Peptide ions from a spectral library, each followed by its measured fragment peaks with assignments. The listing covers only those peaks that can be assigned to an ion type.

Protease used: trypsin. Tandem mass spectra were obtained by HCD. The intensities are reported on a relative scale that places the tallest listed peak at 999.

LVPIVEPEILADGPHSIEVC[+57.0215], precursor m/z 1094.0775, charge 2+
185.16 157 a2
213.16 141 b2
278.11 160 y2
310.21 642 b3
407.16 93 y3
423.30 146 b4
439.26 783 int PIVE
841.38 117 y7
898.41 432 y8
988.00 124 y18^2
988.50 268 y18^2 13C
1084.48 141 y10
1197.55 181 y11
1439.67 159 y13
1536.73 999 y14
1647.77 223 y15-18
1665.77 232 y15
1764.85 244 y16
Posterior probability: 99%